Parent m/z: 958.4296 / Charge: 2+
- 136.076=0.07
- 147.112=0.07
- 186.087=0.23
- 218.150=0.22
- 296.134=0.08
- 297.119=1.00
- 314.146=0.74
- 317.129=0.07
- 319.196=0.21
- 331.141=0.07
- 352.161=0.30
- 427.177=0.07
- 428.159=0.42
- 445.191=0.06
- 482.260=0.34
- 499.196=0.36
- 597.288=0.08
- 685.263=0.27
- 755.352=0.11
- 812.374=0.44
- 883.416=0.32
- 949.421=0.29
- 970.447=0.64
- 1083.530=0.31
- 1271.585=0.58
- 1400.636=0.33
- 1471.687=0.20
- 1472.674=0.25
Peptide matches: {"QGQMAEGMLSAGGTDYTAK": 0.99}
Backbone bonds with an ion: 15 of 18; Protein match: histidine kinase (cckA, A0A0H3C8Q4); Residues: 137-155; Species: Caulobacter vibrioides; Neutral mass: 1914.845 Da; Order not shown by the fragments: Q1-G2, G7-M8, G13-T14
Peak assignments:
- Y immonium, 136.08
- y1, 147.11
- b2, 186.09
- y2, 218.15
- b3-H2O, 296.13
- b3-NH3, 297.12
- b3, 314.15
- int GQM, 317.13
- y3, 319.20
- int QMA, 331.14
- b4-H2O, 427.18
- b4-NH3, 428.16
- b4, 445.19
- y4, 482.26
- b5-NH3, 499.20
- y5, 597.29
- b7-NH3, 685.26
- y7, 755.35
- y8, 812.37
- y9, 883.42
- parent-H2O++, 949.42
- y10, 970.45
- y11, 1083.53
- y13, 1271.59
- y14, 1400.64

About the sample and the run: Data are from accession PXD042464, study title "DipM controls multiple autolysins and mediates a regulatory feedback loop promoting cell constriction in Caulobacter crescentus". The biological source of the sample is Caulobacter vibrioides. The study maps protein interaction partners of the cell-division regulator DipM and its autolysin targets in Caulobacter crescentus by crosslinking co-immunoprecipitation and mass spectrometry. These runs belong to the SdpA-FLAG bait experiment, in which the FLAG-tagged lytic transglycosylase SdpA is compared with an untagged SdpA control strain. The peptides come from proteins digested with trypsin. The peptide ions were fragmented by HCD; the mass spectrometer was Q Exactive Plus.